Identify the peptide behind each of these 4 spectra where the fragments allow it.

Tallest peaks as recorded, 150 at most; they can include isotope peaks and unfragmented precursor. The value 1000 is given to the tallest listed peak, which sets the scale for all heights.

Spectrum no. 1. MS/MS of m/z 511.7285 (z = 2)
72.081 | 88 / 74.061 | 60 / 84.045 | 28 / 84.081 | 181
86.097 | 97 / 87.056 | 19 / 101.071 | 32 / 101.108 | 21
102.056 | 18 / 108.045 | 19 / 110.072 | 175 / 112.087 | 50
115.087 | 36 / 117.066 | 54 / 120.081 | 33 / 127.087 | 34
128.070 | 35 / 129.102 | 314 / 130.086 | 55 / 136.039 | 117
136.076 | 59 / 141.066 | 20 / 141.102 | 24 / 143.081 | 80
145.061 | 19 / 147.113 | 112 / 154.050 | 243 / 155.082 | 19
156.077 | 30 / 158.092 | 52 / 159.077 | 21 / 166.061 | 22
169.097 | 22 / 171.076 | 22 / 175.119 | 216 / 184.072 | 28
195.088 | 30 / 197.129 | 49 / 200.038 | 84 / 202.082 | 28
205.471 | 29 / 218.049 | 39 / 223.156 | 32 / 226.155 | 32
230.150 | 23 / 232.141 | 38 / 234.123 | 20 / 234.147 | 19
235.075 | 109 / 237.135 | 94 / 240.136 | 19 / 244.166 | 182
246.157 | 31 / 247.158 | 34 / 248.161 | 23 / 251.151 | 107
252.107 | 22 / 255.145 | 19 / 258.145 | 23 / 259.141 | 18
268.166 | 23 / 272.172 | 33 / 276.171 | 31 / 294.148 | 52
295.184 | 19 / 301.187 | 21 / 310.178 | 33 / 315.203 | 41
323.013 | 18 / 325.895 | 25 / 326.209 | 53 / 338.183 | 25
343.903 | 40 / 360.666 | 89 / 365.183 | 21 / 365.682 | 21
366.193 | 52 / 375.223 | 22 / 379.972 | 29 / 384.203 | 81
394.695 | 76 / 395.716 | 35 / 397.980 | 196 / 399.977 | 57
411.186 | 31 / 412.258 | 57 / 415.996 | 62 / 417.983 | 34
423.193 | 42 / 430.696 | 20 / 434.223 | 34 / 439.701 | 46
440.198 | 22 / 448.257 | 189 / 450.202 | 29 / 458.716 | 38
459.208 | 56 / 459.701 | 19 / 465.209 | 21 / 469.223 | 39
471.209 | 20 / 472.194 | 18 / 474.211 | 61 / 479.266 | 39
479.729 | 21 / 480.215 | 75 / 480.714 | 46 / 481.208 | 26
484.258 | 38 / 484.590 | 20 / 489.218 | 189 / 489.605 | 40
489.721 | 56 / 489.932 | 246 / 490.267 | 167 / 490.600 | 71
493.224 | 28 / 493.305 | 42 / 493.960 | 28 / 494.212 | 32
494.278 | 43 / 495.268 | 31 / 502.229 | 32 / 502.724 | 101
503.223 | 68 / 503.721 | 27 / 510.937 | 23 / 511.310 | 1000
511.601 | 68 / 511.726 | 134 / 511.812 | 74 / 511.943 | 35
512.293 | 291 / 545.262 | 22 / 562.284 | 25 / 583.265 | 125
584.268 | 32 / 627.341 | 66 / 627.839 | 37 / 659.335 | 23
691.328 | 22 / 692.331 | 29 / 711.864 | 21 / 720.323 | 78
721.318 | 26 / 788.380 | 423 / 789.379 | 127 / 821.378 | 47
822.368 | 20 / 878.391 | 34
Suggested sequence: [Carbamidomethyl]-SGTHNMYR
Posterior probability: 85%
Molecular formula: C41H63N15O14S | Mass error: +2.4 ppm | Backbone bonds with an ion: 7 of 7 | Observed mass: 1021.442 Da
Ion assignments: 175.119: y1, 338.183: y2, 469.223: y3, 583.265: y4, 720.323: y5, 360.666: y5^2+, 821.378: y6, 411.186: y6^2+, 878.391: y7, 439.701: y7^2+, 145.061: b1, 202.082: b2, 158.092: y1-17, 430.696: y7-18^2+, 184.072: b2-18, 117.066: a1, 502.724: prec-18^2+, 511.726: prec^2+, 74.061: Imm-T, 87.056: Imm-N, 110.072: Imm-H, 112.087: Imm-R-17, 136.076: Imm-Y, 440.198: y7^2+ iso1, 503.223: prec-18^2+ iso1, 503.721: prec-18^2+ iso2, 584.268: y4 iso1

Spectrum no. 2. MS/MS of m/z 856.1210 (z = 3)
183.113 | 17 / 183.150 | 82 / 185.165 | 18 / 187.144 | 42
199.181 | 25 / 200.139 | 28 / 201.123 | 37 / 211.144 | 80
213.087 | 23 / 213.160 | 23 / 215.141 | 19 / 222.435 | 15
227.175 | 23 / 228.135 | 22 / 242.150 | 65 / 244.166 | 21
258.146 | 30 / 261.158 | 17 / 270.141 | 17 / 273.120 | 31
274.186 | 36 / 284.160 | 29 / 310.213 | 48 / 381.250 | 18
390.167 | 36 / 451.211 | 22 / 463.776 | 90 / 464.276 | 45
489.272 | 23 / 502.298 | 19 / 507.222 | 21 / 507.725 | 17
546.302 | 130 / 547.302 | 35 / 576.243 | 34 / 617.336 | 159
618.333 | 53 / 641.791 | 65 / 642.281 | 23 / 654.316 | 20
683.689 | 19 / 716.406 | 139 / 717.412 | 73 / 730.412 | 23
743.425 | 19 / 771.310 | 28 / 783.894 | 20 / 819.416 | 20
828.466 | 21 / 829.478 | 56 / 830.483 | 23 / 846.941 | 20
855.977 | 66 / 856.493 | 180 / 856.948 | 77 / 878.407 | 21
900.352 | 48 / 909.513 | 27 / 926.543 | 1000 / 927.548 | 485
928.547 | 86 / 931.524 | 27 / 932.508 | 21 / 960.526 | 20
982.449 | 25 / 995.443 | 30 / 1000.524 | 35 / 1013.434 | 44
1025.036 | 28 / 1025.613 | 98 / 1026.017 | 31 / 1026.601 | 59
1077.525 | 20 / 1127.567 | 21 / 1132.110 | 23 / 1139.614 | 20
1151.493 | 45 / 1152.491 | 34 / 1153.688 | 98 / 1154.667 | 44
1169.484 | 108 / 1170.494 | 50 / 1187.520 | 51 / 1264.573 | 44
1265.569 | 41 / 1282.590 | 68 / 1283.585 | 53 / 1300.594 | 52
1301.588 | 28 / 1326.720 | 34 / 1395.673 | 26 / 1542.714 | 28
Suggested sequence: TSIED[Dehydrated]QDELSSLLQVPLVAGTVNR
Posterior probability: 25%
Close rivals: TSIEDQD[Dehydrated]ELSSLLQVPLVAGTVNR (confidence 25%); T[Dehydrated]SIEDQDELSSLLQVPLVAGTVNR (confidence 15%); TSIE[Dehydrated]DQDELSSLLQVPLVAGTVNR (confidence 10%)
The doubt is over which residue is modified.
Observed mass: 2565.341 Da
Ion assignments, assuming the first: 489.272: y4, 546.302: y5, 617.336: y6, 716.406: y7, 829.478: y8, 926.543: y9, 463.776: y9^2+, 1025.613: y10, 1153.688: y11, 771.310: b7, 900.352: b8, 1013.434: b9, 1187.520: b11, 1300.594: b12, 909.513: y9-17, 284.160: b3-18, 995.443: b9-18, 1169.484: b11-18, 1282.590: b12-18, 1395.673: b13-18, 183.113: SI-18 internal, 183.150: PL-28 internal, 185.165: LV-28 internal, 199.181: LL-28 internal, 200.139: QV-28 internal, 201.123: SI internal, 211.144: PL internal, 213.160: LV internal, 227.175: LL internal, 228.135: QV internal, 242.150: LQ internal, 258.146: GTV internal, 310.213: VPL internal, 381.250: PLVA internal, 464.276: y9^2+ iso1, 547.302: y5 iso1, 717.412: y7 iso1, 830.483: y8 iso1, 927.548: y9 iso1, 928.547: y9 iso2, 1170.494: b11-18 iso1, 1283.585: b12-18 iso1, 1301.588: b12 iso1

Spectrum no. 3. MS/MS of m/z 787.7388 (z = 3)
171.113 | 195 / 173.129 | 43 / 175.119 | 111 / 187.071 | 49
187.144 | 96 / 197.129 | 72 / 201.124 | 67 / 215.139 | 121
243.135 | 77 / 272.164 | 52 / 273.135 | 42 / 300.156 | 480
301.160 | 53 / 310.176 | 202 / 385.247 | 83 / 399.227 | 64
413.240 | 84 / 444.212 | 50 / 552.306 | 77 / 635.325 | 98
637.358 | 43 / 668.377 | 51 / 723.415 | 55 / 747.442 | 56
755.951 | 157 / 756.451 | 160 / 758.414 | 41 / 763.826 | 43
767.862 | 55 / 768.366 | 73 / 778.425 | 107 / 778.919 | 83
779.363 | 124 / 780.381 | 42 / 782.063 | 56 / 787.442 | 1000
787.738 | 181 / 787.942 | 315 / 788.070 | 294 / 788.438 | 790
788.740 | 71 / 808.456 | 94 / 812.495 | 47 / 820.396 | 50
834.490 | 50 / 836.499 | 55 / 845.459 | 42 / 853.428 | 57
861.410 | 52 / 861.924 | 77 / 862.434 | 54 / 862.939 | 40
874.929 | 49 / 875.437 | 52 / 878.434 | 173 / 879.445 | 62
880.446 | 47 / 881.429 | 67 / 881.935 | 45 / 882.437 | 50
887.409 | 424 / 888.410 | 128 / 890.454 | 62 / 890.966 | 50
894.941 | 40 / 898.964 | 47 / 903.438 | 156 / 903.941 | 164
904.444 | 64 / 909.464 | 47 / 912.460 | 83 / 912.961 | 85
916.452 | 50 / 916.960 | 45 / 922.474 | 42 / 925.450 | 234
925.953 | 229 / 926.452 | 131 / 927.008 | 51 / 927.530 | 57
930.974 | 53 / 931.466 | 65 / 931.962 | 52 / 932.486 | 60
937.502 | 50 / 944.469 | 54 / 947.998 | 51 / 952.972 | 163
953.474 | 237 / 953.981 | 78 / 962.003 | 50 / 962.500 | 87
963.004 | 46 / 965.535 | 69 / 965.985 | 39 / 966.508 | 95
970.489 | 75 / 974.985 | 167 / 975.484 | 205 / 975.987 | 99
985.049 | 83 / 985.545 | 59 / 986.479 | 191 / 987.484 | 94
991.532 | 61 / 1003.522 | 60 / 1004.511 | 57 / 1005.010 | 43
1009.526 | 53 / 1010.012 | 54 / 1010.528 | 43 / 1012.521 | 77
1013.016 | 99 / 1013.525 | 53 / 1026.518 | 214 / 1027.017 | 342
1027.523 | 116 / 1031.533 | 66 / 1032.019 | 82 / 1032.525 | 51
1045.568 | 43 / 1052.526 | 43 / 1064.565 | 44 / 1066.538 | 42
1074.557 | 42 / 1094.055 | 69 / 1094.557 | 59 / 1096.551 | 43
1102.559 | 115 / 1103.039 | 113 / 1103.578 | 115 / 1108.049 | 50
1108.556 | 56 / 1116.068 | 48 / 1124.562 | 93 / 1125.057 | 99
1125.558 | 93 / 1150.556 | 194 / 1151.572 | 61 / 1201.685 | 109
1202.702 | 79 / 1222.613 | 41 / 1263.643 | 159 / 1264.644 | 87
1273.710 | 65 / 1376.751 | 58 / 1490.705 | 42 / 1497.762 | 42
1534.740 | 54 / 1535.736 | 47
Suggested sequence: unidentified
Observed mass: 2360.195 Da

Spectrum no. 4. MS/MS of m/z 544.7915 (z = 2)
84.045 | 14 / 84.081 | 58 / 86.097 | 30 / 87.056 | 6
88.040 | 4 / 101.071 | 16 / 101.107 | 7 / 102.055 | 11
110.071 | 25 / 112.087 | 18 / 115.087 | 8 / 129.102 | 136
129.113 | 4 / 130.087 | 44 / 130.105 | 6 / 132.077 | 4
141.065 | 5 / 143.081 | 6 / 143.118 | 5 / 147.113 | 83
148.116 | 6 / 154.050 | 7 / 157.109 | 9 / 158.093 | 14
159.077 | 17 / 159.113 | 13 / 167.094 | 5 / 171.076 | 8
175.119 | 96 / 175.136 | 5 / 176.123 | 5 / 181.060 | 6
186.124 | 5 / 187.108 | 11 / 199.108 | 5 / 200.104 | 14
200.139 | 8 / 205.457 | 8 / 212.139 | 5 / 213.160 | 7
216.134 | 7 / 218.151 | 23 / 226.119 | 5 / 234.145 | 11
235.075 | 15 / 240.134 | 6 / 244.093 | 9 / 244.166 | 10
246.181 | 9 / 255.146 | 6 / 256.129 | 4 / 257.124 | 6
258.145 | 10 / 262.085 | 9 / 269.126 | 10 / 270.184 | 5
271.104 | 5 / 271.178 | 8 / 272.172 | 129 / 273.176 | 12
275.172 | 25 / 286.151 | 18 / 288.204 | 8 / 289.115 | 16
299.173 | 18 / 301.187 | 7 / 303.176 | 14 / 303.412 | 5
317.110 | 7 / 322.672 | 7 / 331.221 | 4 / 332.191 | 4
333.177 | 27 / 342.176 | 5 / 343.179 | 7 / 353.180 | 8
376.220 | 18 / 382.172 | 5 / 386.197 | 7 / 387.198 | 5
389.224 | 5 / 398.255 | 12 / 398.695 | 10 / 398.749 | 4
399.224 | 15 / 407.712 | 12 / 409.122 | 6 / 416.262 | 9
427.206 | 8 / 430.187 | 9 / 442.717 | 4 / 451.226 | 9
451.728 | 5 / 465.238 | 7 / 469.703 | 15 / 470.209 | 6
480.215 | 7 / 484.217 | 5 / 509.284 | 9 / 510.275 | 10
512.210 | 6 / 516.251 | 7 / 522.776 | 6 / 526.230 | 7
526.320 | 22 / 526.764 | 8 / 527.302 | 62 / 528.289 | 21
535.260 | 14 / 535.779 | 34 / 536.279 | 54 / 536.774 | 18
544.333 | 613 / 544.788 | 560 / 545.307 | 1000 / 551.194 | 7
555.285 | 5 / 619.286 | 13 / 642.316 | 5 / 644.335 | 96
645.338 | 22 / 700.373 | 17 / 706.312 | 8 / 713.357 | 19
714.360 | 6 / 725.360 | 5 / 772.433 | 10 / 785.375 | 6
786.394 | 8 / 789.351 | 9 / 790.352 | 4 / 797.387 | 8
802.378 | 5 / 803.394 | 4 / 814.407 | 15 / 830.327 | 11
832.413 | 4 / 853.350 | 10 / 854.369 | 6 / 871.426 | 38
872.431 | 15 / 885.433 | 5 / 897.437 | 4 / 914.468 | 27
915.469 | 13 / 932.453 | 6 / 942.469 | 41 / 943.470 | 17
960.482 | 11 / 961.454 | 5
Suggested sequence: RLQEE[Carbamidomethyl]TGAK
Posterior probability: 70%
Observed mass: 1087.568 Da
Ion assignments: 147.113: y1, 218.151: y2, 275.172: y3, 376.220: y4, 932.453: y8, 398.255: b3, 527.302: b4, 713.357: b5, 814.407: b6, 407.712: b6^2+, 871.426: b7, 942.469: b8, 129.102: y1-18, 130.087: y1-17, 200.139: y2-18, 258.145: y3-17, 914.468: y8-18, 509.284: b4-18, 510.275: b4-17, 255.146: b4-18^2+, 797.387: b6-17, 398.695: b6-18^2+, 427.206: b7-18^2+, 129.113: a1, 535.779: prec-18^2+, 536.279: prec-17^2+, 544.788: prec^2+, 84.045: Imm-E-18, 84.081: Imm-K-17, 86.097: Imm-L/I, 101.071: Imm-Q, 101.107: Imm-K, 102.055: Imm-E, 112.087: Imm-R-17, 130.105: y1-18 iso1, 148.116: y1 iso1, 714.360: b5 iso1, 872.431: b7 iso1, 915.469: y8-18 iso1, 943.470: b8 iso1

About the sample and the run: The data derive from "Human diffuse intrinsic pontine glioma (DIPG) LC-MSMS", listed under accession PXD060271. The sample was obtained from Homo sapiens. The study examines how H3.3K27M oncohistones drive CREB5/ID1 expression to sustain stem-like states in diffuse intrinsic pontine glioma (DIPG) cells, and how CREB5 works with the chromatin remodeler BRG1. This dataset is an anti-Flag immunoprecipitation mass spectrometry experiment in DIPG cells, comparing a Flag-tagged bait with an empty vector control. Whole cell lysates pulled down with anti-Flag affinity gel; eluates run on SDS-PAGE, Coomassie-stained, all bands excised and in-gel digested; LC-MS/MS on Q Exactive HF; proteins searched against human UniProt at 1% FDR. For digestion, trypsin was used. Instrument used: Q Exactive HF. Fragmentation used: HCD.